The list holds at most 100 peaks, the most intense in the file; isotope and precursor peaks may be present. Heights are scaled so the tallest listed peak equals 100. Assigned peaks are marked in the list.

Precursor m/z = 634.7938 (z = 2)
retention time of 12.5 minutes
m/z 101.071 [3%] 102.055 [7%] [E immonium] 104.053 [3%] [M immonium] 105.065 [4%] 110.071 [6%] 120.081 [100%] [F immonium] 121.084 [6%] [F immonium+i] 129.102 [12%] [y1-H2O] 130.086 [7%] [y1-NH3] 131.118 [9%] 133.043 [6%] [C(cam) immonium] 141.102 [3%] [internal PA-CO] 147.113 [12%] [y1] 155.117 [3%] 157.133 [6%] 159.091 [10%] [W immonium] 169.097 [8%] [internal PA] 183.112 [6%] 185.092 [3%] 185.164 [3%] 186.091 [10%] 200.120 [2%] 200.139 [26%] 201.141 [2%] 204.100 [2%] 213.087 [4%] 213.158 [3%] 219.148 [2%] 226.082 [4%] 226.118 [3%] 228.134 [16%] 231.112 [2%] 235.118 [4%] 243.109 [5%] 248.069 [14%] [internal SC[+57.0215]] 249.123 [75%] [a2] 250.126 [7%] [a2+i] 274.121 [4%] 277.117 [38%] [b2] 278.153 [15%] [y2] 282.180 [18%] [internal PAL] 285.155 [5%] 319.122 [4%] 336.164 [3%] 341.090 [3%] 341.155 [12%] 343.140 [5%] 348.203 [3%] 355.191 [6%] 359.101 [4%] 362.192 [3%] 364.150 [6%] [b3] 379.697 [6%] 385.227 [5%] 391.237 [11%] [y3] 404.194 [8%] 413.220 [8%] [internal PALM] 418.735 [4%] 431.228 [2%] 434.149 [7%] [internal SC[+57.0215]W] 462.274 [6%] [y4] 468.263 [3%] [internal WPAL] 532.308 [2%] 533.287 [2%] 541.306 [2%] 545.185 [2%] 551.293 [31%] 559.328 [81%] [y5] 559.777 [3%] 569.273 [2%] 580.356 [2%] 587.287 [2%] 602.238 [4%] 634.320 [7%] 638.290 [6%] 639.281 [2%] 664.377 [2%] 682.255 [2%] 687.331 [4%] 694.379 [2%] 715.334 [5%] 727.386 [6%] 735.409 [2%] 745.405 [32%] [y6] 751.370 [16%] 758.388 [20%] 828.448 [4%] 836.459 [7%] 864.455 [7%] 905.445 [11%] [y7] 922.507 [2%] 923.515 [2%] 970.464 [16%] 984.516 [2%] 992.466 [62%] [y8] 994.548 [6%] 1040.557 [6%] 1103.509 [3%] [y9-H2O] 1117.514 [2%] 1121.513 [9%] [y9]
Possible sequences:
#1 FESC[+57.0215]WPALMK: very strong
Mods: carbamidomethylation on C4 | Calculated monoisotopic mass: 1267.5730 Da | Bond coverage: 9 of 9 | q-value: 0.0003 | Observed mass: 1267.573 Da

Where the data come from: Digest: trypsin. Tandem mass spectra were obtained on Orbitrap Fusion Lumos.